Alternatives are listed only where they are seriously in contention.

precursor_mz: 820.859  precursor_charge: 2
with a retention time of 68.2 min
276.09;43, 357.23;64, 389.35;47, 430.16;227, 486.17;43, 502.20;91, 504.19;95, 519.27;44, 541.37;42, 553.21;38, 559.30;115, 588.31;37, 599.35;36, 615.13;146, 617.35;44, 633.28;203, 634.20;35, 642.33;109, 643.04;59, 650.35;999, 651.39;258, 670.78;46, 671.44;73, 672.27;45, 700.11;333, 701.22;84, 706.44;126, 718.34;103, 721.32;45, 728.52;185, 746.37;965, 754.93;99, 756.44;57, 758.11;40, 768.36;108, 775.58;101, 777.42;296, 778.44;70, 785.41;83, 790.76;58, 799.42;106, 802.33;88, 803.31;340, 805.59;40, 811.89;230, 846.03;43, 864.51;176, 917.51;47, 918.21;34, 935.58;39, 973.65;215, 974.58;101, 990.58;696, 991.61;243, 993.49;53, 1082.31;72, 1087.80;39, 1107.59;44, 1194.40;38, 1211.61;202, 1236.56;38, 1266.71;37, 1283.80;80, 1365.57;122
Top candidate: [+57.0215]-FAEENESAFEPGEK
Conf.: 85%
Close rivals: none in contention
Modifications: carbamidomethylation on the N-terminus; Backbone bonds with an ion: 7 of 13; Source protein: RsbT co-antagonist protein RsbRB (rsbRB, O34860); Location: 111-124; Neutral mass: 1639.703 Da
Fragment assignments:
y7(2+)	389.35
y4	430.16
y5-H2O	541.37
y5	559.30
y6	706.44
y7 or b6	777.42
p-H2O(2+)	811.89
y8 or b7	864.51
b8-H2O	917.51
b8	935.58
y9	993.49
b9	1082.31
y10	1107.59
b10-NH3	1194.40
b10	1211.61
y11	1236.56
y12 or b12	1365.57

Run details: This sample is of Bacillus subtilis subsp. subtilis str. 168 origin. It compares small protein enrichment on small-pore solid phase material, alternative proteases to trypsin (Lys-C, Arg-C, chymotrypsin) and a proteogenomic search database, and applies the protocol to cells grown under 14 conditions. Sample conditions: strain: 168 trp+; material: cells; extract: Lys-C digest; method: LTQ Orbitrap Elite, CID. The sample was digested using trypsin. Precursors were fragmented using CID. Fragment m/z values are accurate only to about 0.5.